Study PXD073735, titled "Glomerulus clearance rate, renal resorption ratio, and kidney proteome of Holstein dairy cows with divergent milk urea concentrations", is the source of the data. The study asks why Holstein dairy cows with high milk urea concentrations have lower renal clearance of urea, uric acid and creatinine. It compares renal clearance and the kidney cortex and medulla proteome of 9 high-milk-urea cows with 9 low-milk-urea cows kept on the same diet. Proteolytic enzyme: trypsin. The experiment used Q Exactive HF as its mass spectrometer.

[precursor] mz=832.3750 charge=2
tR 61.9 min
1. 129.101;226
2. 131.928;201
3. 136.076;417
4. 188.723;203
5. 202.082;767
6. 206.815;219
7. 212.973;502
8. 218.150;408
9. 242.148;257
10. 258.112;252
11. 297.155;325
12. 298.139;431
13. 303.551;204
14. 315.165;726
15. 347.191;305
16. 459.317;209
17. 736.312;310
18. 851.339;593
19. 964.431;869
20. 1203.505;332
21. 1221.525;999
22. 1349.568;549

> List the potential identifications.
- NSLQEQLDEEMEAK, 99%

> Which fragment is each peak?
129.101 [y1-H2O] | 202.082 [b2] | 218.150 [y2] | 242.148 [internal-LQ] | 297.155 [b3-H2O] | 298.139 [b3-NH3] | 315.165 [b3] | 347.191 [y3] | 736.312 [y6] | 851.339 [y7] | 964.431 [y8] | 1203.505 [y10-H2O] | 1221.525 [y10] | 1349.568 [y11]

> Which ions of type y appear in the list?
y2, y3, y6, y7, y8, y10 and y11.

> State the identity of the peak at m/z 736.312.
That peak, m/z 736.312, is y6: the last 6 residues (EEMEAK), charge 1+.

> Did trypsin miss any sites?
It has none.